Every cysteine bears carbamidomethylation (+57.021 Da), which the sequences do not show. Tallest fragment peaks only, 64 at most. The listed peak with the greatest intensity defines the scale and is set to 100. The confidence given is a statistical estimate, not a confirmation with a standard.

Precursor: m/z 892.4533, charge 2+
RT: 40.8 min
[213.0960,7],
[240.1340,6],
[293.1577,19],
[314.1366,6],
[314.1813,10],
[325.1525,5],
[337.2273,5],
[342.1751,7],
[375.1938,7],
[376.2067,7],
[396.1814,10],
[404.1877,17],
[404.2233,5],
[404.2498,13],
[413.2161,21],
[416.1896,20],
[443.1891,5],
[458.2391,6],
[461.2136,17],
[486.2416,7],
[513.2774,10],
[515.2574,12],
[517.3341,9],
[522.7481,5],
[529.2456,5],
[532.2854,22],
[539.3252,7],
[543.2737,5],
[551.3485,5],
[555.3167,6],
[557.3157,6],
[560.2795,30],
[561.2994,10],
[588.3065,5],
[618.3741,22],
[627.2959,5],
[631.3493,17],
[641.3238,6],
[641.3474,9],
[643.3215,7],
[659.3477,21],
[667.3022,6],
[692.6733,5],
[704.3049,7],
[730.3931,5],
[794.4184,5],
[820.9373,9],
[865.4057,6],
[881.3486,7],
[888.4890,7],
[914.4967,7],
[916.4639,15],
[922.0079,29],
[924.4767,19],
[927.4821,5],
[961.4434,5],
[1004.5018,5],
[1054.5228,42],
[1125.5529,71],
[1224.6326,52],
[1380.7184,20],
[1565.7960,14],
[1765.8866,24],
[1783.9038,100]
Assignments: y4+ = 404.2498; y5+ = 517.3341; y6+ = 618.3741; y9+ = 1054.5228; y10+ = 1125.5529; y11+ = 1224.6326; y13+ = 1380.7184; y15+ = 1565.7960; b4+ = 404.1877; b5+ = 461.2136; b6+ = 560.2795; b7+ = 659.3477; b8+ = 730.3931; b7-H2O+ = 641.3474; a6+ = 532.2854; precursor+ = 1783.9038; int(GQGV) = 342.1751
Match: FAGQGVVAECFTLSGLK, 0.99
Elemental formula: C80H126N20O24S
Calculated mass: 1782.8975 Da
Precursor mass error: -3.0 ppm
Source protein: 2-oxoglutarate dehydrogenase E1 component (sucA, A0A0H3C4B5)
Protein positions: 400-416
Organism: Caulobacter vibrioides
Termini: one end was not made by the enzyme
Order taken from the database: F1-A2, G3-Q4, E9-F11, S14-K17

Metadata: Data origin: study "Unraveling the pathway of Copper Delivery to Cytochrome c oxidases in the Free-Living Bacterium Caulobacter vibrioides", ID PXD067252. This sample is of Caulobacter vibrioides NA1000 origin. Experimental condition: strain: NA1000; material: whole cells. The digestion used trypsin. Analysis was carried out on timsTOF Pro.